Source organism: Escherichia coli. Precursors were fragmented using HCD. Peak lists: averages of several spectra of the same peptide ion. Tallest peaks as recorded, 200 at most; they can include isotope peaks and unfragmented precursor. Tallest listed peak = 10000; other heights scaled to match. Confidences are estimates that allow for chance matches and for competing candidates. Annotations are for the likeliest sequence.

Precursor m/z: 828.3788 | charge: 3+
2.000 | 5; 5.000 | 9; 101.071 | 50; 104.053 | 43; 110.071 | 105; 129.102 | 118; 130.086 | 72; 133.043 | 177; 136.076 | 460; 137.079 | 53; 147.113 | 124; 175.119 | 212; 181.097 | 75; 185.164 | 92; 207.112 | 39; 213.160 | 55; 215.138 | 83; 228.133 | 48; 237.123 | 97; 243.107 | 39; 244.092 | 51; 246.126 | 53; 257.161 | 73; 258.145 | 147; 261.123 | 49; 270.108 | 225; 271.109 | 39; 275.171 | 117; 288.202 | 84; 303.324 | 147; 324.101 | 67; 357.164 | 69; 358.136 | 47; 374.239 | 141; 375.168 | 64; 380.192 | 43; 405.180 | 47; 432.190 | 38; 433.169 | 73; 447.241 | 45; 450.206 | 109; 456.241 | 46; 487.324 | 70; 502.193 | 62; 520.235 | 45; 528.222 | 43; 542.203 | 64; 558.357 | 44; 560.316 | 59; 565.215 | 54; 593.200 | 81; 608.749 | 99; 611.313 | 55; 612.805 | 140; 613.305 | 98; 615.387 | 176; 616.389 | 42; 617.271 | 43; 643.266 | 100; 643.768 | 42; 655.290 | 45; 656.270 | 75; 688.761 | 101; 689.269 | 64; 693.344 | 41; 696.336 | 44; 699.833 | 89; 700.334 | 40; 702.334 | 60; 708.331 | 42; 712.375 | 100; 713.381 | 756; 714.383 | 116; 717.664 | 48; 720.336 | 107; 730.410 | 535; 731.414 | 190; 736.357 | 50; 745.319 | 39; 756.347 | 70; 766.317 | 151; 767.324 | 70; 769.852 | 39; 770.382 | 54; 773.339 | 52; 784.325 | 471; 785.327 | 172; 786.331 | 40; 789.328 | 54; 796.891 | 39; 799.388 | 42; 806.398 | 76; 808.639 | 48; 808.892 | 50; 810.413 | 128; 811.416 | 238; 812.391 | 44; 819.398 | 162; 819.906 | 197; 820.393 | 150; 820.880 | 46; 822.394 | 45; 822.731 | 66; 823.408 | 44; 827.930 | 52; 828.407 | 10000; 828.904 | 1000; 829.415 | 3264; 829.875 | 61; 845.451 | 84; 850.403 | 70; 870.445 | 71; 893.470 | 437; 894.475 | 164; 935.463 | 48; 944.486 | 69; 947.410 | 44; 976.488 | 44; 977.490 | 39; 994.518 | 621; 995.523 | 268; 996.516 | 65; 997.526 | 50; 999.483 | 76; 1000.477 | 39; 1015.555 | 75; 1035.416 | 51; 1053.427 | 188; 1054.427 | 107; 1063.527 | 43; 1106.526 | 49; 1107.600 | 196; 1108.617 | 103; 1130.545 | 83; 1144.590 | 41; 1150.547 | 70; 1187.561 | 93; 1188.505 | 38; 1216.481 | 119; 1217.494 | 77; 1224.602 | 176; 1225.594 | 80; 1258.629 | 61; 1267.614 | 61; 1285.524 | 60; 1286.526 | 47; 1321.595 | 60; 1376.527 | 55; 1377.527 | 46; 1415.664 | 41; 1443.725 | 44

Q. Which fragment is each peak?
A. {"713.381": "y7-NH3", "994.518": "y9", "730.410": "y7", "784.325": "b6", "136.076": "imm. Y", "893.470": "y8", "995.523": "y9 M+1", "270.108": "int(PGD)", "1107.600": "y10", "731.414": "y7 M+1", "1053.427": "b9", "133.043": "imm. C(cam)", "615.387": "y6", "785.327": "b6 M+1", "894.475": "y8 M+1", "766.317": "b6-H2O", "258.145": "y2-NH3", "374.239": "y3", "147.113": "y1", "1216.481": "b10", "129.102": "y1-H2O", "275.171": "y2", "714.383": "y7-NH3 M+1", "1054.427": "b9 M+1", "720.336": "b6-CH4SO", "110.071": "imm. H", "1108.617": "y10 M+1", "688.761": "b11++", "608.749": "b10++", "185.164": "int(LV-CO)", "215.138": "a2", "593.200": "int(PGDYC(+57.02))", "1217.494": "b10 M+1", "656.270": "b5", "257.161": "y2-H2O", "433.169": "int(PGDY)", "130.086": "y1-NH3", "767.324": "b6-H2O M+1", "850.403": "y15++", "487.324": "y4", "357.164": "int(C(+57.02)IT-H2O)", "324.101": "int(YC(+57.02))", "996.516": "y9 M+2", "689.269": "b11++ M+1", "375.168": "int(C(+57.02)IT)", "542.203": "int(HM(+15.99)EQ)", "502.193": "int(M(+15.99)EQP)", "1267.614": "y11", "1376.527": "b11", "213.160": "int(LV)", "137.079": "imm. Y M+1", "244.092": "int(N(+0.98)GA)", "1035.416": "b9-H2O", "101.071": "imm. Q", "997.526": "y9 M+3", "228.133": "int(VQ)", "1377.527": "b11 M+1", "447.241": "y8++", "558.357": "y5", "380.192": "b3", "104.053": "imm. M", "616.389": "y6 M+1", "786.331": "b6 M+2", "745.319": "b12++", "271.109": "int(PGD) M+1", "432.190": "b7-H2O++", "1188.505": "a10"}

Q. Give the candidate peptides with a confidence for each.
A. ELHM(+15.99)EQPGDYC(+57.02)ITYN(+0.98)GALVQK
Confidence: 99%